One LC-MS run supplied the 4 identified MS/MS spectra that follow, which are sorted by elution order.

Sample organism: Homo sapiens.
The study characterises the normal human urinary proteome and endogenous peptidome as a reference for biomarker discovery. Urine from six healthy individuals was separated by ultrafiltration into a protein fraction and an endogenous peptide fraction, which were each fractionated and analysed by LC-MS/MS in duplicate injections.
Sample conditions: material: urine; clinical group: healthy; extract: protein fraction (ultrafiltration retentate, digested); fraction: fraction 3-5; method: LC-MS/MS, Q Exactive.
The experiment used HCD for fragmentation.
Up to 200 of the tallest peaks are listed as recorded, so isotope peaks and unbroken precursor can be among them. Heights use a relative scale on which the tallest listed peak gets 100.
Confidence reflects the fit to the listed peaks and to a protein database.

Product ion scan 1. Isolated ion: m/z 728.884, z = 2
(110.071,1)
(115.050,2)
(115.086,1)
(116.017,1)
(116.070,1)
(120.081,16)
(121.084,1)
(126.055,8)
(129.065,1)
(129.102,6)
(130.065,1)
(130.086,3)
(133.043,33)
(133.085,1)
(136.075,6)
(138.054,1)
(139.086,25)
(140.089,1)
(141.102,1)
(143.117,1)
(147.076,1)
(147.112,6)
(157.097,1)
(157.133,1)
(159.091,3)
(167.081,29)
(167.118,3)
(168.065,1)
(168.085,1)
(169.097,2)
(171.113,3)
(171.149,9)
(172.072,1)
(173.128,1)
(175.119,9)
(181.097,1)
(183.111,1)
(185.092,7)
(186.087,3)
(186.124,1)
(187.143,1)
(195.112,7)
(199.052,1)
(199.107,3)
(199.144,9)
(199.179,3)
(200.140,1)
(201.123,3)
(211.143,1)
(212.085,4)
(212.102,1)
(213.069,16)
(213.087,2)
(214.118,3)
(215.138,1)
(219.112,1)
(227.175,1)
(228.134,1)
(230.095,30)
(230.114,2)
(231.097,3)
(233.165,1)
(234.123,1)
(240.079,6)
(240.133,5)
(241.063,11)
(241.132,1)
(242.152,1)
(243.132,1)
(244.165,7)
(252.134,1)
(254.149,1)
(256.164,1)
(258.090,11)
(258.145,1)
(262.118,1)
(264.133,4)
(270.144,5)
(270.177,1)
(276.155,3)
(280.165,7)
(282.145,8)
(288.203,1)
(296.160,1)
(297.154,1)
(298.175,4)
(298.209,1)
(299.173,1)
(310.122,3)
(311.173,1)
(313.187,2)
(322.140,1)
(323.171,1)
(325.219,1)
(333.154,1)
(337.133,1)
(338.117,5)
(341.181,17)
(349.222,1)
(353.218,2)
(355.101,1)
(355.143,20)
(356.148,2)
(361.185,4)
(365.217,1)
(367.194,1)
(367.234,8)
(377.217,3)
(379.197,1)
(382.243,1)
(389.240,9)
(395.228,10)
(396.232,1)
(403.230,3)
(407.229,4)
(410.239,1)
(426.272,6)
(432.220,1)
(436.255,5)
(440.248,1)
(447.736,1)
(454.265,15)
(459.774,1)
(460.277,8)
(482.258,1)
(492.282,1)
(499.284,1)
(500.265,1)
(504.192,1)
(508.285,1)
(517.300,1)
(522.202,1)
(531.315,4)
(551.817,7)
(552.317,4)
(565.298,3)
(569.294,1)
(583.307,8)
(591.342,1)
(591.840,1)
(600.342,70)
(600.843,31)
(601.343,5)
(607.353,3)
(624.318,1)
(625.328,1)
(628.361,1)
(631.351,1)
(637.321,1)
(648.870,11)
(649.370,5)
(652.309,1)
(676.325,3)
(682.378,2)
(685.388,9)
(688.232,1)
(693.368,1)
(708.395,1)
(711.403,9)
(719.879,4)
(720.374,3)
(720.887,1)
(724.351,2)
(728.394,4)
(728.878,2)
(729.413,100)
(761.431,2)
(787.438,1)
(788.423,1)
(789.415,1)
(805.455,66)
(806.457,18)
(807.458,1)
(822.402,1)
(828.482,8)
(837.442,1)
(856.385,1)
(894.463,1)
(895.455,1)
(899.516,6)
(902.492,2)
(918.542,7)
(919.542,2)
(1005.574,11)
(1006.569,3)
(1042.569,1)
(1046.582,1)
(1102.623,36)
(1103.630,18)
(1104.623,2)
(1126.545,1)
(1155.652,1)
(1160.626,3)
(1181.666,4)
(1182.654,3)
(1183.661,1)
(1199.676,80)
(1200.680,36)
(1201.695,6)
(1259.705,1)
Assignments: 120.081 -> imm. F; 121.084 -> imm. F 13C; 133.043 -> a1+; 157.097 -> internal PS-CO; 167.081 -> internal PS-H2O; 167.118 -> internal PP-CO; 168.085 -> internal PS-H2O 13C; 171.113 -> internal PT-CO; 173.128 -> internal SI-CO; 175.119 -> y1+; 181.097 -> internal PT-H2O; 183.111 -> internal SI-H2O; 185.092 -> internal PS; 187.143 -> internal TL-CO; 195.112 -> internal PP; 199.107 -> internal PT; 201.123 -> internal SI; 211.143 -> internal IP; 215.138 -> internal TL; 219.112 -> internal FA; 230.095 -> a2+; 231.097 -> a2+ 13C; 240.079 -> b2-H2O+; 258.090 -> b2+; 264.133 -> internal PPS-H2O; 280.165 -> internal PSI-H2O; 282.145 -> internal PPS; 288.203 -> y2+; 298.175 -> internal PSI; 337.133 -> b3-H2O+; 355.143 -> b3+; 356.148 -> b3+ 13C; 379.197 -> internal PPPS; 395.228 -> internal PPSI; 396.232 -> internal PPSI 13C; 403.230 -> y7++; 459.774 -> y8++; 492.282 -> internal PPPSI; 551.817 -> y10++; 552.317 -> y10++ 13C; 591.342 -> y11-H2O++; 591.840 -> y11-H2O++ 13C; 600.342 -> y11++; 600.843 -> y11++ 13C; 601.343 -> y11++ 13C2; 607.353 -> y5+; 624.318 -> a6+; 648.870 -> y12++; 649.370 -> y12++ 13C; 652.309 -> b6+; 708.395 -> y6+; 719.879 -> parent-H2O++; 728.878 -> parent++; 787.438 -> y7-H2O+; 788.423 -> y7-NH3+; 805.455 -> y7+; 806.457 -> y7+ 13C; 807.458 -> y7+ 13C2; 918.542 -> y8+; 919.542 -> y8+ 13C; 1005.574 -> y9+; 1006.569 -> y9+ 13C; 1102.623 -> y10+; 1103.630 -> y10+ 13C; 1104.623 -> y10+ 13C2; 1181.666 -> y11-H2O+; 1182.654 -> y11-NH3+; 1183.661 -> y11-NH3+ 13C; 1199.676 -> y11+; 1200.680 -> y11+ 13C
Proposed peptide: C[Carbamidomethyl]PPPSIPTFATLR - confident, 99%
Order not shown by the fragments: F9-T11

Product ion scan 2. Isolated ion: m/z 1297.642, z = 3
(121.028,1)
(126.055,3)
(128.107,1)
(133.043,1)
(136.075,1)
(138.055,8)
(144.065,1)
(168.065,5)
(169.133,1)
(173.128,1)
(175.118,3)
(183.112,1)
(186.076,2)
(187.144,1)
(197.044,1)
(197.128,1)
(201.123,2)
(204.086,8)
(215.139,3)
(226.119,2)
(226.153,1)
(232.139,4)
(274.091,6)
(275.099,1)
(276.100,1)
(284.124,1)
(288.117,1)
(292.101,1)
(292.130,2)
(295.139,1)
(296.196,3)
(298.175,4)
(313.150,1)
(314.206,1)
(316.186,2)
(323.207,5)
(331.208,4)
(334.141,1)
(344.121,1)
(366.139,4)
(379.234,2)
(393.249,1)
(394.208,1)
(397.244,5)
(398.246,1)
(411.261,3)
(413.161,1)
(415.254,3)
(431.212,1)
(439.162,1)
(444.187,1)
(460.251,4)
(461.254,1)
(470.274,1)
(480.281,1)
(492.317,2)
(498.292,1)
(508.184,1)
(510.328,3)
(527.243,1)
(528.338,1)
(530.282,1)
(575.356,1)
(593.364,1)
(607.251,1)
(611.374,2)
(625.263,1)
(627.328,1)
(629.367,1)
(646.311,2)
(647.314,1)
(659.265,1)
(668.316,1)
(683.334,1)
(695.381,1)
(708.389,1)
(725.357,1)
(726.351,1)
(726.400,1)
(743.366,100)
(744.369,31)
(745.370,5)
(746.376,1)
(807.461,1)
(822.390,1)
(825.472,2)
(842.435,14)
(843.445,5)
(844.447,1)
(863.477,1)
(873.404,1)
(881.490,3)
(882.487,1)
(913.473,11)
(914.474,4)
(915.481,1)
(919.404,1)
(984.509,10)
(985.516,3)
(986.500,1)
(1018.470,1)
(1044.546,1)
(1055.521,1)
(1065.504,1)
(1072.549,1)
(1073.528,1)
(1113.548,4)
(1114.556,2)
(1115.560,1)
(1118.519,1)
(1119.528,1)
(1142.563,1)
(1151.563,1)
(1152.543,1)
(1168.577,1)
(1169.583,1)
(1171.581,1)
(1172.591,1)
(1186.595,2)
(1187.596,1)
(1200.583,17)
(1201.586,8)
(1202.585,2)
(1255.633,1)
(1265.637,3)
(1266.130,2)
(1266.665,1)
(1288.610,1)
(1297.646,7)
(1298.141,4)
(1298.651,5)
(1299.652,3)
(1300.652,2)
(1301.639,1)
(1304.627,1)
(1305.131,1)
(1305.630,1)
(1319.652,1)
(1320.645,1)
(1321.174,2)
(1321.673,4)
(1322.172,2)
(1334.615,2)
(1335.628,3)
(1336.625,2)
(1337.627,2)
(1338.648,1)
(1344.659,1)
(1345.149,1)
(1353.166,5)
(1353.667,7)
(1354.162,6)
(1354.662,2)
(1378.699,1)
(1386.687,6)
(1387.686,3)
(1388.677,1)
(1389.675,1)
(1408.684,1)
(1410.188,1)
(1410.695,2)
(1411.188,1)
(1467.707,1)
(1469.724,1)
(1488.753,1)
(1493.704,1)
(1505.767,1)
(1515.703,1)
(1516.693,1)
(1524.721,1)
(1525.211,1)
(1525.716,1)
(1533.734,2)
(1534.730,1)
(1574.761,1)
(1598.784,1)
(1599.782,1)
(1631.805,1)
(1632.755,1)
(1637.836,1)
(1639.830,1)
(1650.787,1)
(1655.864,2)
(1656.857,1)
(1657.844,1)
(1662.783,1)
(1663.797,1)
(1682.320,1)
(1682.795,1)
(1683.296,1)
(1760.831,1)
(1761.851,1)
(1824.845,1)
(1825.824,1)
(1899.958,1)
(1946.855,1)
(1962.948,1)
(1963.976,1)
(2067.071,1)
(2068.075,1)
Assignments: 136.075 -> imm. Y; 169.133 -> internal VP-CO; 173.128 -> a2+; 175.118 -> y1+; 183.112 -> b2-H2O+; 187.144 -> internal TI-CO; 197.128 -> internal VP; 201.123 -> b2+; 215.139 -> internal TI; 226.119 -> internal PQ; 226.153 -> internal PK; 232.139 -> y2+; 276.100 -> internal QM[Oxidation]; 284.124 -> internal PGE; 288.117 -> internal SEA; 292.130 -> internal YQ; 295.139 -> internal PQS-H2O; 296.196 -> b3-H2O+; 298.175 -> internal TIT-H2O; 313.150 -> internal PQS; 314.206 -> b3+; 316.186 -> internal TIT; 323.207 -> internal PPK; 331.208 -> y3+; 334.141 -> internal M[Oxidation]SV; 344.121 -> internal NDN; 397.244 -> b4-H2O+; 398.246 -> b4-H2O+ 13C; 415.254 -> b4+; 431.212 -> internal TLTD; 439.162 -> internal YQM[Oxidation]; 460.251 -> y4+; 461.254 -> y4+ 13C; 470.274 -> internal PPKF; 510.328 -> b5-H2O+; 528.338 -> b5+; 611.374 -> b6-H2O+; 646.311 -> y6+; 647.314 -> y6+ 13C; 725.357 -> y7-H2O+; 726.400 -> b7-H2O+; 743.366 -> y7+; 744.369 -> y7+ 13C; 745.370 -> y7+ 13C2; 746.376 -> y7+ 13C3; 822.390 -> y16-H2O++; 825.472 -> b8-H2O+; 842.435 -> y8+; 843.445 -> y8+ 13C; 844.447 -> y8+ 13C2; 913.473 -> y9+; 914.474 -> y9+ 13C; 915.481 -> y9+ 13C2; 984.509 -> y10+; 985.516 -> y10+ 13C; 1055.521 -> b10-NH3+; 1072.549 -> b10+; 1113.548 -> y11+; 1114.556 -> y11+ 13C; 1115.560 -> y11+ 13C2; 1118.519 -> y21++; 1168.577 -> b11-H2O+; 1169.583 -> b11-H2O+ 13C; 1186.595 -> b11+; 1187.596 -> b11+ 13C; 1200.583 -> y12+; 1201.586 -> y12+ 13C; 1202.585 -> y12+ 13C2; 1265.637 -> b12-H2O+; 1297.646 -> parent+++; 1304.627 -> y24++; 1305.131 -> y24++ 13C; 1305.630 -> y24++ 13C2; 1344.659 -> y25-NH3++; 1345.149 -> y25-NH3++ 13C; 1353.166 -> y25++; 1353.667 -> y25++ 13C; 1354.162 -> y25++ 13C2; 1354.662 -> y25++ 13C3; 1386.687 -> y14+; 1387.686 -> y14+ 13C; 1388.677 -> y14+ 13C2; 1389.675 -> y14+ 13C3; 1410.188 -> y26++; 1410.695 -> y26++ 13C; 1411.188 -> y26++ 13C2; 1467.707 -> y27++; 1469.724 -> y15-CH4SO+; 1515.703 -> y15-H2O+; 1516.693 -> y15-NH3+; 1524.721 -> y28++; 1525.211 -> y28++ 13C; 1525.716 -> y28++ 13C2; 1574.761 -> b29++; 1637.836 -> b15-H2O+; 1655.864 -> b15+; 1656.857 -> b15+ 13C; 1760.831 -> y17-CH4SO+; 1824.845 -> y17+; 2067.071 -> b19+; 2068.075 -> b19+ 13C
Proposed peptide: VTITLTDVNDNPPKFPQSVYQM[Oxidation]SVSEAAVPGEEVGR - confident, 99%
Order not shown by the fragments: V1-T2, T6-V8, P13-F15, P16-V19, Y20-M22, S23-V24, G31-E32

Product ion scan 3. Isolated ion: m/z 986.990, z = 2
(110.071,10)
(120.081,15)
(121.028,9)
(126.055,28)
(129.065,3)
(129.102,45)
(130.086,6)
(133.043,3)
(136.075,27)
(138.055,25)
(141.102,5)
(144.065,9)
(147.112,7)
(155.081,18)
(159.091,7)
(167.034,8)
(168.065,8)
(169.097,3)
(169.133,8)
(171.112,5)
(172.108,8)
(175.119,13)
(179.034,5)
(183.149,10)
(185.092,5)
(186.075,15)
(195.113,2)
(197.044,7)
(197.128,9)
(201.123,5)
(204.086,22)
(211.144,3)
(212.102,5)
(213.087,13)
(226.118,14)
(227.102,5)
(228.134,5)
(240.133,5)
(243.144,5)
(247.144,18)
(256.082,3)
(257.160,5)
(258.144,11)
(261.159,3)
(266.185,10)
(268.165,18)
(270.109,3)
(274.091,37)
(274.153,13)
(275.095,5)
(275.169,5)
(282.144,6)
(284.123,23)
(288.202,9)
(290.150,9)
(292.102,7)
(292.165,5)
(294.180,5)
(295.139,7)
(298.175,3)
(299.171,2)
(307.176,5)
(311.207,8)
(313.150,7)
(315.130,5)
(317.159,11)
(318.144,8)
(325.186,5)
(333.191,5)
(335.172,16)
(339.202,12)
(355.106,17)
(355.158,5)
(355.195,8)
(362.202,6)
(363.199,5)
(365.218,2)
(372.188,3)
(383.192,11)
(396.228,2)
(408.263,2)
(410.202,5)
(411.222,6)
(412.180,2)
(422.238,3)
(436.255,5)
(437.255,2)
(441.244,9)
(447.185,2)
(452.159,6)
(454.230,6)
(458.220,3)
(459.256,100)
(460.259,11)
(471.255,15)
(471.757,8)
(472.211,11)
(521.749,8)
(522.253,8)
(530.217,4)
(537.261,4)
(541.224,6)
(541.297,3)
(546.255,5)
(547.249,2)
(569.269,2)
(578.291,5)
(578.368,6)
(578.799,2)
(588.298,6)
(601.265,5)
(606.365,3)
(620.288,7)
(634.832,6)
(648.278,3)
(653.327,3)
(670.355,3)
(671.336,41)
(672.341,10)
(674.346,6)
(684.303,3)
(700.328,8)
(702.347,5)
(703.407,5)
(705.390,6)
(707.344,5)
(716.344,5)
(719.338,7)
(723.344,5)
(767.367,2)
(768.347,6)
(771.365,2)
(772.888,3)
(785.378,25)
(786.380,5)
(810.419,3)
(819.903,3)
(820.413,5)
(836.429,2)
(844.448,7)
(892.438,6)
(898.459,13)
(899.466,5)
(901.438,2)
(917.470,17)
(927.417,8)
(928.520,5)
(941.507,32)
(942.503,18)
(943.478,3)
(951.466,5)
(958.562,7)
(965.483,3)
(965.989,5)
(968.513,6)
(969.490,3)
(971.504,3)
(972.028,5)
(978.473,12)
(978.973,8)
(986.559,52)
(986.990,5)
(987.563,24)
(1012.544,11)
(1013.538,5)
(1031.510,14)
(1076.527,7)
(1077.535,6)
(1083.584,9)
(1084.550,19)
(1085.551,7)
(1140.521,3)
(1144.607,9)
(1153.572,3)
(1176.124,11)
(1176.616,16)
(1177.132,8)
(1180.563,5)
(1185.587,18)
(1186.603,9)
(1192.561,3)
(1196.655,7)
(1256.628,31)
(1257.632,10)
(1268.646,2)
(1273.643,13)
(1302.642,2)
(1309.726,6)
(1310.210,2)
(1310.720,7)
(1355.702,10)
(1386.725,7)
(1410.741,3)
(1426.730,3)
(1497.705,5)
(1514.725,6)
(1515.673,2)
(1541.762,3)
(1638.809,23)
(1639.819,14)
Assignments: 129.102 -> y1-H2O+; 130.086 -> y1-NH3+; 136.075 -> imm. Y; 147.112 -> y1+; 159.091 -> imm. W; 172.108 -> b1+; 257.160 -> y2-H2O+; 258.144 -> y2-NH3+; 275.169 -> y2+; 284.123 -> internal PDA; 295.139 -> internal PSQ-H2O; 307.176 -> a2+; 313.150 -> internal PSQ; 317.159 -> b2-H2O+; 318.144 -> b2-NH3+; 325.186 -> internal LNP; 335.172 -> b2+; 362.202 -> y3+; 383.192 -> internal PDAV; 441.244 -> y4-H2O+; 447.185 -> internal YPDA; 454.230 -> internal PDAVA; 459.256 -> y4+; 460.259 -> y4+ 13C; 530.217 -> b4-NH3+; 547.249 -> b4+; 601.265 -> b5-NH3+; 653.327 -> y6-H2O+; 671.336 -> y6+; 672.341 -> y6+ 13C; 700.328 -> b6-NH3+; 767.367 -> y7-H2O+; 768.347 -> y7-NH3+; 771.365 -> b7-NH3+; 785.378 -> y7+; 786.380 -> y7+ 13C; 819.903 -> y15++; 892.438 -> y16-H2O++; 898.459 -> y8+; 899.466 -> y8+ 13C; 901.438 -> y16++; 978.473 -> parent-NH3++; 978.973 -> parent-NH3++ 13C; 986.990 -> parent++; 1084.550 -> y9+; 1085.551 -> y9+ 13C; 1185.587 -> y10+; 1256.628 -> y11+; 1257.632 -> y11+ 13C; 1302.642 -> b11+; 1355.702 -> y12+; 1426.730 -> y13+; 1497.705 -> b13-NH3+; 1514.725 -> b13+; 1541.762 -> y14+; 1638.809 -> y15+; 1639.819 -> y15+ 13C
Proposed peptide: [Carbamyl]-KYPDAVATWLNPDPSQK - confident, 99%
Order not shown by the fragments: P12-D13

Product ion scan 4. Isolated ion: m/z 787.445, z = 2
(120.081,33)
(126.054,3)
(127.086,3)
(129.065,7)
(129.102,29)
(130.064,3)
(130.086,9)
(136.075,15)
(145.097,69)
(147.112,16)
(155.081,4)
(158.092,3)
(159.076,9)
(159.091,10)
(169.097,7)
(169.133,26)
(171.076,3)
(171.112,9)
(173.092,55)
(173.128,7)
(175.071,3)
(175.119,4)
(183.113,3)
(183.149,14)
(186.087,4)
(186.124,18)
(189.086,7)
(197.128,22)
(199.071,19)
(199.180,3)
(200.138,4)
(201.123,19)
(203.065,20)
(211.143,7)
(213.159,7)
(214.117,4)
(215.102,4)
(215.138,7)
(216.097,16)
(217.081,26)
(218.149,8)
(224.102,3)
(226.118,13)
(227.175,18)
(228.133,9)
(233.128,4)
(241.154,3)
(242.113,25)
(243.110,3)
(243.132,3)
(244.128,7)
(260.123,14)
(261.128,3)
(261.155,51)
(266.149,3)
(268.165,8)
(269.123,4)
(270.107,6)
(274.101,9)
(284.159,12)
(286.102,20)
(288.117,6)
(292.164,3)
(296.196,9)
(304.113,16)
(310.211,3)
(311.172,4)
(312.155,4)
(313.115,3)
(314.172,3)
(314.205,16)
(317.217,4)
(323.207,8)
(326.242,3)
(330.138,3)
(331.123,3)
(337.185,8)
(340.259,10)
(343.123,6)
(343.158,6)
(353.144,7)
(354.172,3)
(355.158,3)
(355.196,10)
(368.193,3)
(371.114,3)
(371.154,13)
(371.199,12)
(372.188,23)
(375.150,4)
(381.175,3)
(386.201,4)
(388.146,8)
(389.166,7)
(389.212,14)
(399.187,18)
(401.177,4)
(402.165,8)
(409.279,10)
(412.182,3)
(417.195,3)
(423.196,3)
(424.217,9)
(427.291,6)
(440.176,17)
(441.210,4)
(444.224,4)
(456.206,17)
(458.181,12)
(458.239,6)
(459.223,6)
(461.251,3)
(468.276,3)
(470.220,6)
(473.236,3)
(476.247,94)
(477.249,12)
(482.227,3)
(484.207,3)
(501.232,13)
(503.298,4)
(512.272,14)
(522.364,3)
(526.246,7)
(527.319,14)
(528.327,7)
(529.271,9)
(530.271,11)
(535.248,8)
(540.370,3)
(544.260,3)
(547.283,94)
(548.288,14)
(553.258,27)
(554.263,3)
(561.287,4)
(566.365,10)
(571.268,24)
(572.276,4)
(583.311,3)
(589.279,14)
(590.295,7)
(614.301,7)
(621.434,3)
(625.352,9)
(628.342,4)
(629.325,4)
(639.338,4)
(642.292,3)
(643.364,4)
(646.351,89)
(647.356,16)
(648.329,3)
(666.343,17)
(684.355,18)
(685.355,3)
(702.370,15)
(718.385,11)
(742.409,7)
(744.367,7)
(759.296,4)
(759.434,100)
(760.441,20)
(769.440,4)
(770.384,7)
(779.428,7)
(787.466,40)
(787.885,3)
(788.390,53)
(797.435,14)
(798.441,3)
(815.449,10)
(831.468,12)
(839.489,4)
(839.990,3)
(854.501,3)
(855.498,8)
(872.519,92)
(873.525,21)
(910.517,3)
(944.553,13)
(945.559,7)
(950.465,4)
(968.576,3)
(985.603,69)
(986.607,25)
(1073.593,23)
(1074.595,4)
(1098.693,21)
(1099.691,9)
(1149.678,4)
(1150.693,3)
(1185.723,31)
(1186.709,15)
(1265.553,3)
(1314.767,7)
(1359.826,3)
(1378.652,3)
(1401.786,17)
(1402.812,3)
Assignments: 129.102 -> y1-H2O+; 130.086 -> y1-NH3+; 145.097 -> a2+; 147.112 -> y1+; 155.081 -> b2-H2O+; 159.076 -> internal AS; 171.112 -> internal VA; 173.092 -> b2+; 173.128 -> internal SL-CO; 183.113 -> internal SL-H2O; 189.086 -> internal SE-CO; 199.071 -> internal SE-H2O; 199.180 -> internal LL-CO; 201.123 -> internal SL; 213.159 -> internal LV; 216.097 -> internal SQ; 217.081 -> internal SE; 227.175 -> internal LL; 242.113 -> b3-H2O+; 243.110 -> internal QN; 244.128 -> y2-NH3+; 260.123 -> b3+; 261.128 -> b3+ 13C; 261.155 -> y2+; 270.107 -> internal ASE-H2O; 286.102 -> internal SES-H2O; 288.117 -> internal ASE; 296.196 -> internal SLL-H2O; 304.113 -> internal SES; 314.205 -> internal SLL; 326.242 -> internal LLV; 330.138 -> internal SQN; 340.259 -> internal LLL; 371.154 -> b4-H2O+; 372.188 -> y3-NH3+; 375.150 -> internal ASES; 386.201 -> internal VASQ; 389.166 -> b4+; 389.212 -> y3+; 401.177 -> internal ASQN; 417.195 -> internal SESL; 427.291 -> internal SLLL; 458.239 -> y4-H2O+; 459.223 -> y4-NH3+; 476.247 -> y4+; 477.249 -> y4+ 13C; 529.271 -> y5-H2O+; 547.283 -> y5+; 548.288 -> y5+ 13C; 561.287 -> a6+; 571.268 -> b6-H2O+; 572.276 -> b6-H2O+ 13C; 589.279 -> b6+; 628.342 -> y6-H2O+; 629.325 -> y6-NH3+; 646.351 -> y6+; 647.356 -> y6+ 13C; 684.355 -> b7-H2O+; 685.355 -> b7-H2O+ 13C; 702.370 -> b7+; 742.409 -> y7-NH3+; 759.434 -> y7+; 760.441 -> y7+ 13C; 797.435 -> b8-H2O+; 798.441 -> b8-H2O+ 13C; 815.449 -> b8+; 854.501 -> y8-H2O+; 855.498 -> y8-NH3+; 872.519 -> y8+; 873.525 -> y8+ 13C; 910.517 -> b9-H2O+; 968.576 -> y9-NH3+; 985.603 -> y9+; 986.607 -> y9+ 13C; 1098.693 -> y10+; 1099.691 -> y10+ 13C; 1185.723 -> y11+; 1314.767 -> y12+; 1401.786 -> y13+
Proposed peptide: TASESLLLLVASQNK - confident, 99%
Order not shown by the fragments: T1-A2